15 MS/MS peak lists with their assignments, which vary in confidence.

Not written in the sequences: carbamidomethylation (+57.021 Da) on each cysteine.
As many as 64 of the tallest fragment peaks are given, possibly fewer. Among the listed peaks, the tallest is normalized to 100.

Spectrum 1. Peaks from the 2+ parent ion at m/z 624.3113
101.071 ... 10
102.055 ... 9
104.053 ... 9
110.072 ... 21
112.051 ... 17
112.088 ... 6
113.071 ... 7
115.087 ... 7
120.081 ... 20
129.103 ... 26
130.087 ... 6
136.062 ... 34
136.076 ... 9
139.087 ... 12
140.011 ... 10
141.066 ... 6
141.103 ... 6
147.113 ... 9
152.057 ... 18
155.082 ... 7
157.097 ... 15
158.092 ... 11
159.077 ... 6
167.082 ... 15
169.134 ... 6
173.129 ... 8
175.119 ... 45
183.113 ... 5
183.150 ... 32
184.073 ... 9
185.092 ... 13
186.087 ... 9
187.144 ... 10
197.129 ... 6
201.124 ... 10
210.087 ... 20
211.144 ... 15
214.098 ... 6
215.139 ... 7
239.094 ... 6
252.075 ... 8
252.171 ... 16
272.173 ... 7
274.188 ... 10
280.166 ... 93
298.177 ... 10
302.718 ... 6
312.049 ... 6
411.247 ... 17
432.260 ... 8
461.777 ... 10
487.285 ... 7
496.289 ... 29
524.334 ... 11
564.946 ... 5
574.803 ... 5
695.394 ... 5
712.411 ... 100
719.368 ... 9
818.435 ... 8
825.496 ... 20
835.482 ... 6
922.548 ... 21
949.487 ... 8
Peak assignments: 175.119 y1 | 274.188 y2 | 411.247 y3 | 524.334 y4 | 712.411 y6 | 825.496 y7 | 922.548 y8 | 461.777 y8²⁺ | 159.077 b2 | 158.092 y1-NH3 | 496.289 y9-H3PO4²⁺ | 141.066 b2-H2O | 280.166 int. PLS-H2O | 298.177 int. PLS | 110.072 imm. H | 112.088 imm. R-NH3
Ranked matches:
1. ASS[Phospho]PLSTLHVR (confidence 0.98)
Intensity explained: 45% | Cleavages seen: 8 of 10 | Order taken from the database: A1-S2, S6-T7

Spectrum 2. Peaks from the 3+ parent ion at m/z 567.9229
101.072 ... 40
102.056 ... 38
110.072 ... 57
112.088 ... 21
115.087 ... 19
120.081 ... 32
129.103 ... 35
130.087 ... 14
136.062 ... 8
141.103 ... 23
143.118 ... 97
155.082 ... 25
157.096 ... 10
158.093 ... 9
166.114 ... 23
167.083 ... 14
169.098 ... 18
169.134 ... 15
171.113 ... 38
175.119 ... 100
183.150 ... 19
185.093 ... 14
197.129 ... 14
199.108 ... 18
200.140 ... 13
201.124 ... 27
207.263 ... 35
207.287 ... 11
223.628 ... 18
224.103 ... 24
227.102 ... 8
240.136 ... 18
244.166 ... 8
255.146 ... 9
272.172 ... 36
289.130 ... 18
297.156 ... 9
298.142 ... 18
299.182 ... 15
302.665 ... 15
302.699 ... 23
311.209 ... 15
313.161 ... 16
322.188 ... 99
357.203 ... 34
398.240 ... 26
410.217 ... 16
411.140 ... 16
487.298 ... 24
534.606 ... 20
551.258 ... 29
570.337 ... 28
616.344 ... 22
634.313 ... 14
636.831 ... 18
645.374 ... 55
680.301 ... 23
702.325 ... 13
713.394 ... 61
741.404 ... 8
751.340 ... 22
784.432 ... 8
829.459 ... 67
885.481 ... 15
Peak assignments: 175.119 y1 | 322.188 y2 | 551.258 y4 | 680.301 y5 | 751.340 y6 | 171.113 b2 | 158.093 y1-NH3 | 240.136 b3-H3PO4 | 297.156 b4-H3PO4 | 143.118 a2 | 101.072 imm. Q | 102.056 imm. E | 112.088 imm. R-NH3 | 120.081 imm. F
Ranked matches:
1. AVS[Phospho]GISVEQAENDFR (confidence 0.60)
2. AVSGIS[Phospho]VEQAENDFR (confidence 0.35)
Too few site-determining ions to place the modification firmly.

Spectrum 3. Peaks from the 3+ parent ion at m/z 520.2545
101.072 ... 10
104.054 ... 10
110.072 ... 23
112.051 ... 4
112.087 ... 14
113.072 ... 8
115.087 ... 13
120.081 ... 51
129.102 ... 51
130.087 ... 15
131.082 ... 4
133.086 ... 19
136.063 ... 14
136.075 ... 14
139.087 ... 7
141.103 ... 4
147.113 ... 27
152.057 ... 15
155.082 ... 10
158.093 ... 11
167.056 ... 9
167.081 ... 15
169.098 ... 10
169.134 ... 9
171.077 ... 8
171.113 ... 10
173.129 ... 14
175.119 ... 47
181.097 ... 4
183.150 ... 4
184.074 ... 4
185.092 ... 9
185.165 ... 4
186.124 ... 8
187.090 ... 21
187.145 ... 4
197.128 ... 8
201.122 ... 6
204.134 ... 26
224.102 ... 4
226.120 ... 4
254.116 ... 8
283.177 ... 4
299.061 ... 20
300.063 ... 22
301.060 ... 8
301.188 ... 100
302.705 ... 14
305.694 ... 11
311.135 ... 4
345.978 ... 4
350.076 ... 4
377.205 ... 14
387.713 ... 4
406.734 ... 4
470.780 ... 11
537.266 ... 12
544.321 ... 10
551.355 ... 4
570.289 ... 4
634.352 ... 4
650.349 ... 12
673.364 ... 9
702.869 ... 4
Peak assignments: no ion series assigned
Ranked matches: unknown

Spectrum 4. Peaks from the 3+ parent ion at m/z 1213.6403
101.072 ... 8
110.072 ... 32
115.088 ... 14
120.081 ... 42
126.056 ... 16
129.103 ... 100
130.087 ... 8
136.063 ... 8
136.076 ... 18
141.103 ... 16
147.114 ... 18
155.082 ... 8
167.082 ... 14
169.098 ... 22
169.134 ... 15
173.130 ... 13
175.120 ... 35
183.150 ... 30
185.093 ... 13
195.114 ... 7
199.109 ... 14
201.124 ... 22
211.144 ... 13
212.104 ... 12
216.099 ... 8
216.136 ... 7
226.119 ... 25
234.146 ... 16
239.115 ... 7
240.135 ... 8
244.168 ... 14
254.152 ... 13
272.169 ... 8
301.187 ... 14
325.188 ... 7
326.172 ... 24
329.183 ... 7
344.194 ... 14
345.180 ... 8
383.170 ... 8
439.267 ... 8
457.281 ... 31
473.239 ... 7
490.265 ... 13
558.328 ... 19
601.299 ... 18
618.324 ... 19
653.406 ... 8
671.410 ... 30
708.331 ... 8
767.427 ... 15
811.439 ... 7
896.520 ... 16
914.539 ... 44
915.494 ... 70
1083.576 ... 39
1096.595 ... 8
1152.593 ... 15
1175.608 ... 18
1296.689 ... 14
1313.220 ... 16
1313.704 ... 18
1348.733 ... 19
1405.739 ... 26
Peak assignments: no ion series assigned
Ranked matches: unidentified

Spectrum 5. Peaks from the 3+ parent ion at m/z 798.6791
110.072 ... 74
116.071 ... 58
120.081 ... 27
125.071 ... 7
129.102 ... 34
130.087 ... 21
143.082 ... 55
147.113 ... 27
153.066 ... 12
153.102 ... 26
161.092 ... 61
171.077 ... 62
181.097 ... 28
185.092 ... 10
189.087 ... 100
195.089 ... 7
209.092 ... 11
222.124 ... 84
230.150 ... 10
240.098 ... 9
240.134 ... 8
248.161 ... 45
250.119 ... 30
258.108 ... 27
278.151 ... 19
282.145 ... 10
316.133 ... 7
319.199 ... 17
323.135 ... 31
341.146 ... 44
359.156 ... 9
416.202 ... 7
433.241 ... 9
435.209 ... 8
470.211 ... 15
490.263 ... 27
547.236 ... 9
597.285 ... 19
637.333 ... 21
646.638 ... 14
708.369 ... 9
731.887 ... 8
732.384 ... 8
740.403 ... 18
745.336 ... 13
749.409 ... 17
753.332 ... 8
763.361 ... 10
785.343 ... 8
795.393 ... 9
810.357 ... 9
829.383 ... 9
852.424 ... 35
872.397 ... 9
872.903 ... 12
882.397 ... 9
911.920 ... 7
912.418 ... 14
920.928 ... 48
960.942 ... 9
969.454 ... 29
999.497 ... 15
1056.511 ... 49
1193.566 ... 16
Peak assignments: 147.113 y1 | 248.161 y2 | 319.199 y3 | 433.241 y4 | 490.263 y5 | 637.333 y6 | 708.369 y7 | 795.393 y8 | 852.424 y9 | 999.497 y10 | 1056.511 y11 | 1193.566 y12 | 597.285 y12²⁺ | 763.361 y15²⁺ | 872.397 y17²⁺ | 920.928 y18²⁺ | 969.454 y19²⁺ | 189.087 b2 | 129.102 y1-H2O | 130.087 y1-NH3 | 230.150 y2-H2O | 116.071 y2-NH3²⁺ | 911.920 y18-H2O²⁺ | 912.418 y18-NH3²⁺ | 960.942 y19-NH3²⁺ | 171.077 b2-H2O | 258.108 b3-H3PO4 | 359.156 b4-H3PO4 | 161.092 a2 | 185.092 int. PS | 195.089 int. HG | 282.145 int. PPS | 316.133 int. PSM | 470.211 int. FGQH | 110.072 imm. H | 120.081 imm. F | 872.903 y17²⁺ 13C
Ranked matches:
1. STS[Phospho]TPPSMFGQHGFGSAFGNATK (confidence 0.40)
2. STST[Phospho]PPSMFGQHGFGSAFGNATK (confidence 0.35)
3. S[Phospho]TSTPPSMFGQHGFGSAFGNATK (confidence 0.15)
4. ST[Phospho]STPPSMFGQHGFGSAFGNATK (confidence 0.05)
Too few site-determining ions to place the modification firmly.

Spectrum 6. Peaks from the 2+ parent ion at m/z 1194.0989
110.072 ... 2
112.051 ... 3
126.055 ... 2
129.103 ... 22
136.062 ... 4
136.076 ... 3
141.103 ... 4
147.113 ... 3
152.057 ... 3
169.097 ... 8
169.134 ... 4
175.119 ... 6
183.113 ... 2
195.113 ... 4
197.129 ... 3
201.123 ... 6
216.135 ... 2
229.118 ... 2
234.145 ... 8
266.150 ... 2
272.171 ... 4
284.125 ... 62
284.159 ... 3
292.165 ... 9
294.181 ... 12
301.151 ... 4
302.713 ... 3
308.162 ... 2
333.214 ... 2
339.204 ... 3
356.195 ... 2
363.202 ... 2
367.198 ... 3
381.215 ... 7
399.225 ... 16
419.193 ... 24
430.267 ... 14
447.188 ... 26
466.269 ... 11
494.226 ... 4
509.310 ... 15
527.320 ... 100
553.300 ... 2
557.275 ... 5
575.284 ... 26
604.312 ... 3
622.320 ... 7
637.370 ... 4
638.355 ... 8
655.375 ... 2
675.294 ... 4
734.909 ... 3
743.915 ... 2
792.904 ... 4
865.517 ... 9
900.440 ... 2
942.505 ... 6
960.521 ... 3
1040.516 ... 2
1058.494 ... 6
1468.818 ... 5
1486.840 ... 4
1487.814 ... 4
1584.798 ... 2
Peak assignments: 147.113 y1 | 234.145 y2 | 333.214 y3 | 430.267 y4 | 527.320 y5 | 655.375 y6 | 865.517 y8 | 1584.798 y15 | 792.904 y15²⁺ | 229.118 b2 | 675.294 b6 | 900.440 b8 | 129.103 y1-H2O | 216.135 y2-H2O | 509.310 y5-H2O | 637.370 y6-H2O | 638.355 y6-NH3 | 1486.840 y15-H3PO4 | 743.915 y15-H3PO4²⁺ | 308.162 b3-H2O | 494.226 b5-H2O | 201.123 a2 | 266.150 int. PVS-H2O | 284.125 int. PAD | 284.159 int. PVS | 294.181 int. PPV | 339.204 int. PIQ | 367.198 int. PPTA | 381.215 int. PPVS | 447.188 int. PADY | 466.269 int. PPTAV | 553.300 int. PPTAVS | 575.284 int. PADYK | 136.076 imm. Y
Ranked matches:
1. EVPADYKPPTAVSS[Phospho]PIQPPVSK (confidence 0.60)
2. EVPADYKPPTAVS[Phospho]SPIQPPVSK (confidence 0.35)
3. EVPADYKPPT[Phospho]AVSSPIQPPVSK (confidence 0.05)
Too few site-determining ions to place the modification firmly.

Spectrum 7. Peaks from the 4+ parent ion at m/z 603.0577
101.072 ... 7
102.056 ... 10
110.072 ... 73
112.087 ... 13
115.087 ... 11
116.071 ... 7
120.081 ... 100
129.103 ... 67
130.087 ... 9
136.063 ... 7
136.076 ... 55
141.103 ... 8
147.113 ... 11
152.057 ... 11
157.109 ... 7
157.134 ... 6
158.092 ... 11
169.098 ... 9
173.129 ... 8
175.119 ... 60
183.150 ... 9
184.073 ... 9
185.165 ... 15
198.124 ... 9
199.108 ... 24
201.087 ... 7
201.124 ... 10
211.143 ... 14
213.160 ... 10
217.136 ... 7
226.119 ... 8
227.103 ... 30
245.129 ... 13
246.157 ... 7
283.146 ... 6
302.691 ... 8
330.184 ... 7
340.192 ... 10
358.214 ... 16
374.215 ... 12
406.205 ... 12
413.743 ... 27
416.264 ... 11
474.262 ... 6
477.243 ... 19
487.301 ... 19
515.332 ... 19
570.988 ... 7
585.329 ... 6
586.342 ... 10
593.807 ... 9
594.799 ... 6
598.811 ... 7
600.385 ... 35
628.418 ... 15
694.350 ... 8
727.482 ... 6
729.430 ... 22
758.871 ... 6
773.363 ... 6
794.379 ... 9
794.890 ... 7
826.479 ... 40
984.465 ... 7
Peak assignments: no ion series assigned
Ranked matches: unknown

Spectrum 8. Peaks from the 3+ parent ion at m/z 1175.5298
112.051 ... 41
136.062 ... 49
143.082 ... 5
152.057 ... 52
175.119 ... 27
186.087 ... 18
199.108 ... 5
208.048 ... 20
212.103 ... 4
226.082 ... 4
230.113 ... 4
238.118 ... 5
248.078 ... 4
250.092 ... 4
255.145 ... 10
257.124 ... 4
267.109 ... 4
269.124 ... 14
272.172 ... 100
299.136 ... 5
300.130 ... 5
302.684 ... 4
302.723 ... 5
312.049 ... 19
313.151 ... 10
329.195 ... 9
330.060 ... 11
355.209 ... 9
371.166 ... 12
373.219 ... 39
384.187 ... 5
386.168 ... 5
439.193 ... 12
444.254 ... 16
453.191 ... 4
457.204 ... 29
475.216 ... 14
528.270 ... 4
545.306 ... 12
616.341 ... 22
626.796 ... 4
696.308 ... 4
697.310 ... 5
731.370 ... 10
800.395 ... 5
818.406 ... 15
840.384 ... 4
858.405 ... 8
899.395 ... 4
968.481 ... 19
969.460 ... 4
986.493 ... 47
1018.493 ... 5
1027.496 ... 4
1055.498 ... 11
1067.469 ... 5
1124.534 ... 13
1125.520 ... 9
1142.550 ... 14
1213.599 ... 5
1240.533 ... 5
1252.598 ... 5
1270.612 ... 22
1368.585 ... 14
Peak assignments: no ion series assigned
Ranked matches: unassigned

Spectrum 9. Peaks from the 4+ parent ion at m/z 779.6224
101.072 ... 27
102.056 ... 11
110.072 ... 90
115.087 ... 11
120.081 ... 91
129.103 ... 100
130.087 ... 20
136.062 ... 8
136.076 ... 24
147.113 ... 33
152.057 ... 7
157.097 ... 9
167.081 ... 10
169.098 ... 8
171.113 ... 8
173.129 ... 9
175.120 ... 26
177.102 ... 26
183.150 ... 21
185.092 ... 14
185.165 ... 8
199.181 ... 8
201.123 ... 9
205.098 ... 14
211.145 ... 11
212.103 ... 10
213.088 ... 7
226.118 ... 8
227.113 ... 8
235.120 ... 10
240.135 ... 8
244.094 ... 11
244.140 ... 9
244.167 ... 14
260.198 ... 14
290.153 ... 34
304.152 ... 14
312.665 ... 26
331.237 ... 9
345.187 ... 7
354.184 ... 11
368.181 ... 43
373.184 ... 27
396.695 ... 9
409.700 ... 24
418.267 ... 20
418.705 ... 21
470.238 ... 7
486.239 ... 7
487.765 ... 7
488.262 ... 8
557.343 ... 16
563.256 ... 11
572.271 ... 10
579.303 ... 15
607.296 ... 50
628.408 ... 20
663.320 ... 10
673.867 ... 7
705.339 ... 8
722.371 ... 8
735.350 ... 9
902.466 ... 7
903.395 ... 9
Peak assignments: no ion series assigned
Ranked matches: unknown

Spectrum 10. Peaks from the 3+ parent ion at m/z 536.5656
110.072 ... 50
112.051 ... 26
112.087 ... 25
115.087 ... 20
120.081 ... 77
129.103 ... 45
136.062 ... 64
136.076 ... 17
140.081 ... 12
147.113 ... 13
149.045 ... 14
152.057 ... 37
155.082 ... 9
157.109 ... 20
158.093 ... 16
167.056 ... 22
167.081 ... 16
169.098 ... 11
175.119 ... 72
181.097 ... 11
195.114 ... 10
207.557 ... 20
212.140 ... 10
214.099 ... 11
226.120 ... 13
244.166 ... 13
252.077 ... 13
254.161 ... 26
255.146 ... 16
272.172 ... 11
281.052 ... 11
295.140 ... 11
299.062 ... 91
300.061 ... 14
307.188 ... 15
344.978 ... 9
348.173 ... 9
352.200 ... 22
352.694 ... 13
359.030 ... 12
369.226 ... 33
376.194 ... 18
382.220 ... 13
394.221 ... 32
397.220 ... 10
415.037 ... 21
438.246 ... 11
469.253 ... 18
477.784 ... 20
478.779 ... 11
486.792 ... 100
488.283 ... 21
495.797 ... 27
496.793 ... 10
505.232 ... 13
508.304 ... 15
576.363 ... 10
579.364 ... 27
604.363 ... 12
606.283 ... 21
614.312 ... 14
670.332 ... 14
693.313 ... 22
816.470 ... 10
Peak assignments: 175.119 y1 | 376.194 y3 | 505.232 y4 | 606.283 y5 | 693.313 y6 | 157.109 y1-H2O | 158.093 y1-NH3 | 382.220 b4-H3PO4 | 469.253 b5-H3PO4 | 670.332 b7-H3PO4 | 112.087 imm. R-NH3 | 120.081 imm. F
Ranked matches:
1. RGS[Phospho]VSSNFSTESNR (confidence 0.60)
2. RGSVS[Phospho]SNFSTESNR (confidence 0.25)
3. RGSVSS[Phospho]NFSTESNR (confidence 0.15)
Too few site-determining ions to place the modification firmly.

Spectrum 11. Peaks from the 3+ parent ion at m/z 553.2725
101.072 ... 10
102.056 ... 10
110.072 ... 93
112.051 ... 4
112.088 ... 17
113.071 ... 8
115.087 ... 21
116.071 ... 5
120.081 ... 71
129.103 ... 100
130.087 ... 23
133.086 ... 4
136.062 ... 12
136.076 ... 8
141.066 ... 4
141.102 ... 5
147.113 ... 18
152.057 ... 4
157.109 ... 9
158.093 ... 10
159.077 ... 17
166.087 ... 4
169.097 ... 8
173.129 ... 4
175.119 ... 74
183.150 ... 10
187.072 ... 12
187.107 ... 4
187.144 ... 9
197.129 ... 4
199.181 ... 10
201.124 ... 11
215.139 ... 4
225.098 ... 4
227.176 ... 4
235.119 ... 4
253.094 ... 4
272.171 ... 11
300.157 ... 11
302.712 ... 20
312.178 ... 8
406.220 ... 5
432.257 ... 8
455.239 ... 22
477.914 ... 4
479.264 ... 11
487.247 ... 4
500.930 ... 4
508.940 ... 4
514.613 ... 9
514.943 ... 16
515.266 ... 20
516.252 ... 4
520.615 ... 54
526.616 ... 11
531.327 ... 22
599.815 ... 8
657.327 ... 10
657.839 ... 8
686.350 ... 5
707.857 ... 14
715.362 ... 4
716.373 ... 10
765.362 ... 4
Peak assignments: 175.119 y1 | 432.257 y4 | 531.327 y5 | 657.327 y11²⁺ | 765.362 y13²⁺ | 157.109 y1-H2O | 158.093 y1-NH3 | 716.373 y13-H3PO4²⁺ | 657.839 b12-H3PO4²⁺ | 520.615 p-H3PO4³⁺ | 112.088 imm. R-NH3
Ranked matches:
1. KTDSTRRS[Phospho]DVSVAR (confidence 0.90)
Intensity explained: 24% | Cleavages seen: 5 of 13 | Order taken from the database: T2-D3, S4-D9, S11-A13

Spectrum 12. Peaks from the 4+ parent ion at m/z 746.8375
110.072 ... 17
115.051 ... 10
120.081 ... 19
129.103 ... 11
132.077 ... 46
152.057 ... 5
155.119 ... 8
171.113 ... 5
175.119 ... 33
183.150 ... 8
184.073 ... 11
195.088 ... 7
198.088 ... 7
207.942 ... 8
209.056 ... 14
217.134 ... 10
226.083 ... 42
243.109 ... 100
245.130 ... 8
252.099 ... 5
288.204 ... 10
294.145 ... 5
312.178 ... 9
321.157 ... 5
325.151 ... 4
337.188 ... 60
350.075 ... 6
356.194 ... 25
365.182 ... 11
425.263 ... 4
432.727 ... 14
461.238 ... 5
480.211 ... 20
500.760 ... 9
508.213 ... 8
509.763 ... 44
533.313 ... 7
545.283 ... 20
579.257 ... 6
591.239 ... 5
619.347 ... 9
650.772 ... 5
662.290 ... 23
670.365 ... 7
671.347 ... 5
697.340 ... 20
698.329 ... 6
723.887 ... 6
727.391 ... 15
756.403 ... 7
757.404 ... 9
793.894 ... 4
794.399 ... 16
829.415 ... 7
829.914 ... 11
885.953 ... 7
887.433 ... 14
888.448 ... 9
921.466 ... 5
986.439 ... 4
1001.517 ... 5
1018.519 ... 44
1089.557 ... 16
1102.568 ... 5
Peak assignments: no ion series assigned
Ranked matches: unidentified

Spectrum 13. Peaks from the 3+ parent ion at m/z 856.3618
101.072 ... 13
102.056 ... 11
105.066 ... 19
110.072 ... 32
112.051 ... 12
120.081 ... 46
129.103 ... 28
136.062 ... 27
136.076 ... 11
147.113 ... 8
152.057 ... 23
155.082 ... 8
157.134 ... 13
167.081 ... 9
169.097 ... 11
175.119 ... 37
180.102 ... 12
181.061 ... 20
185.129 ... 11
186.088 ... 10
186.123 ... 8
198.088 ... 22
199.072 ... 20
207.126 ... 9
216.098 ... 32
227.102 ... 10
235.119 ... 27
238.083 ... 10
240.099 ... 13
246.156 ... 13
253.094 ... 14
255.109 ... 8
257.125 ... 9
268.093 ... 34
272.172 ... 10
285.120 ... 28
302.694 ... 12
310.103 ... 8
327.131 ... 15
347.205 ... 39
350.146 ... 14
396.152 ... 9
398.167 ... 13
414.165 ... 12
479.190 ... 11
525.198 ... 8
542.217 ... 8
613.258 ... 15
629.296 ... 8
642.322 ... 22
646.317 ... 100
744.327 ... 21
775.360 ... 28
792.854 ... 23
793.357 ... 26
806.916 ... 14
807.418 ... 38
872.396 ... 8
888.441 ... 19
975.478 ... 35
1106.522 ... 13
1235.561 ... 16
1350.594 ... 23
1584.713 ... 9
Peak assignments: no ion series assigned
Ranked matches: unknown

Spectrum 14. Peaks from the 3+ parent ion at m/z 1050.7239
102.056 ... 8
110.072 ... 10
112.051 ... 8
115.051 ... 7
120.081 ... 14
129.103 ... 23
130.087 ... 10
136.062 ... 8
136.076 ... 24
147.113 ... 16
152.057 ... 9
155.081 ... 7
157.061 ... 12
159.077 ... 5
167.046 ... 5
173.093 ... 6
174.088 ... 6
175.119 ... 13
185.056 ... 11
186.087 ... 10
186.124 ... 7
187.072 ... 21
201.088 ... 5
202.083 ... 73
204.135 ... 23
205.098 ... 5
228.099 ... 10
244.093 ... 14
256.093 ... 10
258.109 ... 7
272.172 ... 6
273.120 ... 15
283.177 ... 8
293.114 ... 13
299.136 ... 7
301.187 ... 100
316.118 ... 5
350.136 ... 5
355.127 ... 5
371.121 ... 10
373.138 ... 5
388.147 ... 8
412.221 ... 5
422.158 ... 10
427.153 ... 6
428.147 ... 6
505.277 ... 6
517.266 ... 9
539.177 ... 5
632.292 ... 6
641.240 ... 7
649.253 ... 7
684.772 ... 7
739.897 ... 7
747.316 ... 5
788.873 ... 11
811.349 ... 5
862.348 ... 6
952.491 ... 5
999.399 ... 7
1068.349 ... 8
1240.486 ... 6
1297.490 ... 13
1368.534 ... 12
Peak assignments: 147.113 y1 | 204.135 y2 | 301.187 y3 | 517.266 y5 | 632.292 y6 | 747.316 y7 | 862.348 y8 | 999.399 y9 | 202.083 b2 | 273.120 b3 | 388.147 b4 | 129.103 y1-H2O | 130.087 y1-NH3 | 186.124 y2-H2O | 283.177 y3-H2O | 412.221 y4-H2O | 1240.486 y12-H3PO4 | 1297.490 y13-H3PO4 | 649.253 y13-H3PO4²⁺ | 1368.534 y14-H3PO4 | 684.772 y14-H3PO4²⁺ | 185.056 b2-NH3 | 256.093 b3-NH3 | 371.121 b4-NH3 | 427.153 b5-H2O | 428.147 b5-NH3 | 174.088 a2 | 115.051 int. GG | 155.081 int. PG | 159.077 int. AD-CO | 173.093 int. AE-CO | 186.087 int. NA | 187.072 int. AD | 201.088 int. AE | 205.098 int. GF | 244.093 int. ADG | 258.109 int. AEG | 293.114 int. EY | 316.118 int. EGE | 350.136 int. GEY | 373.138 int. ADGE | 422.158 int. EYE | 102.056 imm. E | 110.072 imm. H | 120.081 imm. F | 136.076 imm. Y
Ranked matches:
1. SNADGEGFAEGEYEEVAGGS[Phospho]DHDDDSEPGK (confidence 0.99)
Intensity explained: 81% | Cleavages seen: 11 of 29 | Order taken from the database: S1-N2, G5-D21, S26-E27

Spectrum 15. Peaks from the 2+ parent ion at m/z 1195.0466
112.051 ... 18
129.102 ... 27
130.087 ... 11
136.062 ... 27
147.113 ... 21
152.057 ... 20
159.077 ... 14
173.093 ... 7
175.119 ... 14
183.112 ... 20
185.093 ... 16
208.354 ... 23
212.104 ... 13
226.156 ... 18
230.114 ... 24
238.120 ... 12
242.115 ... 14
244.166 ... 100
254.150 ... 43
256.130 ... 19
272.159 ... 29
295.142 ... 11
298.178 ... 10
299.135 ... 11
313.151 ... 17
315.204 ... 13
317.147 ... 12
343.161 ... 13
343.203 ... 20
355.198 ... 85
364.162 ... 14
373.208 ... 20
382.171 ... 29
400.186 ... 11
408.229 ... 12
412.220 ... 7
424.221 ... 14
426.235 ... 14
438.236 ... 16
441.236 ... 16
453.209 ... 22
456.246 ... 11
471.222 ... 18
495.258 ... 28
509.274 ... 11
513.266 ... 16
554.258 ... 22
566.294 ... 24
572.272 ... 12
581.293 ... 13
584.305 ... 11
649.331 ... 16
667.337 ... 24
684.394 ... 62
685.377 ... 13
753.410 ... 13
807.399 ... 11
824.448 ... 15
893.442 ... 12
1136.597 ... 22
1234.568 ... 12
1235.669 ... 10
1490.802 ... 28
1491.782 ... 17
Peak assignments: no ion series assigned
Ranked matches: not identified

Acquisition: Origin (species): Neurospora crassa. The mass spectrometer used for acquisition was Q Exactive.